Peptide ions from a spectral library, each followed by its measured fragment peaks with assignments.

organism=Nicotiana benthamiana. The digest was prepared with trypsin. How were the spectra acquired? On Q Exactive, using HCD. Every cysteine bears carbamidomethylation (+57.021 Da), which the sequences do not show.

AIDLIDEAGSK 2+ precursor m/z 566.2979
```text
    157.133  1000 a2
    158.091  163
    159.075  129
    159.090  125
    169.096  152
    170.059  176
    171.112  136
    173.128  385
    175.119  699
    183.111  96
    185.092  94
    185.128  340 b2
    185.164  108
    187.143  99
    189.086  95
    191.116  111
    197.126  88
    199.180  134
    200.138  157
    201.123  280
    211.143  98
    215.138  95
    219.112  124
    226.154  95
    228.133  97
    229.117  196
    244.164  110
    288.133  141
    291.165  156 y3
    300.155  517 b3
    306.144  111
    308.169  92
    357.185  92
    357.223  113
    362.201  160 y4
    419.747  161
    474.265  112
    491.246  136 y5
    502.276  542
    507.296  117
    509.246  101
    515.758  239
    527.291  210
    548.282  987
    560.270  231
    576.308  90
    604.336  142
    606.269  449 y6
    614.323  408
    669.875  299
    682.385  134
    711.400  122
    711.896  137
    713.400  296
    717.420  147
    719.356  362 y7
    739.411  141
    739.911  145
    746.928  86
    747.425  99
    832.439  202 y8
    857.481  303
    913.502  185
    947.466  874 y9
```
Match probability: 0.99

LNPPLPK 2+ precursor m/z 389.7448
```text
    155.117  37
    157.133  40
    158.091  54
    159.113  180
    167.056  73
    169.096  38
    173.127  48
    175.119  360
    183.113  345
    185.165  415
    186.124  66
    187.108  94
    194.080  38
    195.112  53
    197.128  32
    200.139  113 a2
    201.123  186
    204.134  232
    211.108  247 b2-NH3
    211.142  38
    213.159  78
    216.133  31
    218.149  64
    223.064  265
    224.063  45
    225.043  120
    226.154  50 y2-H2O
    228.134  215 b2
    230.126  34
    234.145  126
    244.165  304 y2
    261.155  41
    273.118  32
    276.181  214 y5++
    285.011  74
    288.203  149
    299.061  174
    303.203  96
    308.197  244 int. PPL
    316.174  52
    322.186  83
    332.123  36
    333.190  32
    355.069  518
    357.066  49
    357.247  45 y3
    373.079  48
    381.210  55
    405.249  36 int. PPLP
    419.223  34
    423.259  69
    446.271  42
    452.252  117
    454.303  229 y4
    459.245  48
    533.342  45
    549.273  58
    551.356  1000 y5
    566.294  109
    567.277  400
    591.292  91
    665.399  83 y6
    666.339  114
    680.362  139
```
Match probability: 0.98